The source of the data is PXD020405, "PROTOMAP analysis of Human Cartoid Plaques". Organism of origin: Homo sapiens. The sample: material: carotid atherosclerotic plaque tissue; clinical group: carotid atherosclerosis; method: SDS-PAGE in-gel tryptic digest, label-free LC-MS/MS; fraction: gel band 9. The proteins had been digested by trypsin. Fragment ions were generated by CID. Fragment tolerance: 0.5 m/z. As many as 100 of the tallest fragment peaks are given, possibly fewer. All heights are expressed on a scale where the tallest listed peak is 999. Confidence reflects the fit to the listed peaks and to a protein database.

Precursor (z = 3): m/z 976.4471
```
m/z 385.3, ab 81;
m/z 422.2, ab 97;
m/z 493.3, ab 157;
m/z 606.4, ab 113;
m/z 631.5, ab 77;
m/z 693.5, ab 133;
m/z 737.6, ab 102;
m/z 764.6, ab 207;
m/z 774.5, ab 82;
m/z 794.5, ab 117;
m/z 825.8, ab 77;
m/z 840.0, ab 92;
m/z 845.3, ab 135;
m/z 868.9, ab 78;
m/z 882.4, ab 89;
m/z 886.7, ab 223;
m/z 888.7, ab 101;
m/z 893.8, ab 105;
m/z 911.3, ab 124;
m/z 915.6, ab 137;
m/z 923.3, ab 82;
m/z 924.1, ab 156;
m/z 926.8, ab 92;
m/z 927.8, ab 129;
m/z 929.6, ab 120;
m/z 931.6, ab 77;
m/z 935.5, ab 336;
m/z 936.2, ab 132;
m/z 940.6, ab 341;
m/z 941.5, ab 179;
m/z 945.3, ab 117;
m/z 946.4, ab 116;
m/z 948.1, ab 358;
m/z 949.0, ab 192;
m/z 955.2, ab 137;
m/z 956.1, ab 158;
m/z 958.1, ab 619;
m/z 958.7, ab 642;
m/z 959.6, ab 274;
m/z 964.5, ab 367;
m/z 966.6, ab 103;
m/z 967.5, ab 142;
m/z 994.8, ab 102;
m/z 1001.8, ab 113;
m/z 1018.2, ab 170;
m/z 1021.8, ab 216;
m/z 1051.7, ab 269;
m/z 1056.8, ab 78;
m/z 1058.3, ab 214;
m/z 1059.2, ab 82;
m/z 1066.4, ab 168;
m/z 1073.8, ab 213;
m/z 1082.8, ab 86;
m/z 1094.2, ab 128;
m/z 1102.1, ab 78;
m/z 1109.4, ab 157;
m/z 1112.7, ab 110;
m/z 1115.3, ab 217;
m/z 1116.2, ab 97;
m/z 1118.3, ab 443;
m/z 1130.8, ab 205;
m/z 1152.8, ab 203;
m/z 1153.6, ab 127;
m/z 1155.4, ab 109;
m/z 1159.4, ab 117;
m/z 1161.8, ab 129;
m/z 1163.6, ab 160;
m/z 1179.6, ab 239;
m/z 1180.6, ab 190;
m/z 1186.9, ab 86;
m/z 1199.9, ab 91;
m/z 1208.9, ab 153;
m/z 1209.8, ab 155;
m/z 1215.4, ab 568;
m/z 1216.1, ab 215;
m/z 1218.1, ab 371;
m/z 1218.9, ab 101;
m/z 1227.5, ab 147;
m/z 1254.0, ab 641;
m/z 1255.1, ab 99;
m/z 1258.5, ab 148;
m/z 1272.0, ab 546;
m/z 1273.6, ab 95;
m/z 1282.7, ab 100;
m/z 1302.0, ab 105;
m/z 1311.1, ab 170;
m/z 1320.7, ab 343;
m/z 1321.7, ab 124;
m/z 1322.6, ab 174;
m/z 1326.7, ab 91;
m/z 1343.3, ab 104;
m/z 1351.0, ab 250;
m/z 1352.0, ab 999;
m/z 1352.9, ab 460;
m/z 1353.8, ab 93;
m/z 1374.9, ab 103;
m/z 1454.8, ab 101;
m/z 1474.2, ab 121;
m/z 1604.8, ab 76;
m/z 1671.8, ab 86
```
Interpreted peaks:
422.2: y3 +DC(cam)K
493.3: y4 +A
606.4: y5 +L
693.5: y6 +S
764.6: y7 +A
994.8: y9 +TE
1051.7: y10 +G
1326.7: y12 +C(pam)T
1454.8: y13 +Q
956.1: y17^2+
1021.8: y18^2+ +M
1155.4: y21^2+ +GPI
1227.5: y23^2+ +GS
886.7: b10
1130.8: b12 +ML
1374.9: b14 +DE
737.6: b15^2+ +V
888.7: b17^2+ +QC(pam)
1018.2: b20^2+ +TGT
1082.8: b21^2+ +E
1118.3: b22^2+ +A
1161.8: b23^2+ +S
1218.1: b24^2+ +L
1254.0: b25^2+ +A
1112.7: b12-18
958.7: b19-18^2+
1152.8: y11 or b23-18^2+
Potential peptides:
1. AAFGQGSGPIMLDEVQC(pam)TGTEASLADC(cam)K	0.75
2. something else	0.25
Precursor neutral mass: 2926.319 Da